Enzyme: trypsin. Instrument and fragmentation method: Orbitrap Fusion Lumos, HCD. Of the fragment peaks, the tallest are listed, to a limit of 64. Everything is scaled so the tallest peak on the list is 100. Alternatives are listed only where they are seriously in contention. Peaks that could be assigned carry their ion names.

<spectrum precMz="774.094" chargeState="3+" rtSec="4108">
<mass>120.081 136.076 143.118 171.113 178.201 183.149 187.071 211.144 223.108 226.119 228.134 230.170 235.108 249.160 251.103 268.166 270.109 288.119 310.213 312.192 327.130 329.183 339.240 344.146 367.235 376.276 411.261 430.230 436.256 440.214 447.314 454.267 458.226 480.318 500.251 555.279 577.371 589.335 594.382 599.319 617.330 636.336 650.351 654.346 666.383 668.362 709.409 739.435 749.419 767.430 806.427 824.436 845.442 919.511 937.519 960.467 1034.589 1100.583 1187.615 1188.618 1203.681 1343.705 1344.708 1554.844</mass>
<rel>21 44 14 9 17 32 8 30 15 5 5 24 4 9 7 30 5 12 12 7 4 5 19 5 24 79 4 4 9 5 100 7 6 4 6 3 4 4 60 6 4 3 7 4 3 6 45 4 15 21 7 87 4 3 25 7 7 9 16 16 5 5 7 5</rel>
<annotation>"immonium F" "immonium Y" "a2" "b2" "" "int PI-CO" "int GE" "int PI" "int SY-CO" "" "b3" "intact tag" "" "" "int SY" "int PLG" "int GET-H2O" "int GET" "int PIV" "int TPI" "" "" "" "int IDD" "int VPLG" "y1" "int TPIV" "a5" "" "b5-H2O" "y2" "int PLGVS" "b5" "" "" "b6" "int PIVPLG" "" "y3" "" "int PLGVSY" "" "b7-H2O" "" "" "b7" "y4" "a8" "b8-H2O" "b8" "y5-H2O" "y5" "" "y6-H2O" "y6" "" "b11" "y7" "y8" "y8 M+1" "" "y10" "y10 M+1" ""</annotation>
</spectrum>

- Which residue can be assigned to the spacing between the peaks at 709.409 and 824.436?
  The match is aspartate (D): gap 115.027, residue mass 115.027.

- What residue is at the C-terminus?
  K (lysine).

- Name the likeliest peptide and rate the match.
  1. GIGETPIVPLGVSYIDDFAK[TMT6plex] (confidence 99%)

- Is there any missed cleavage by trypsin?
  None present.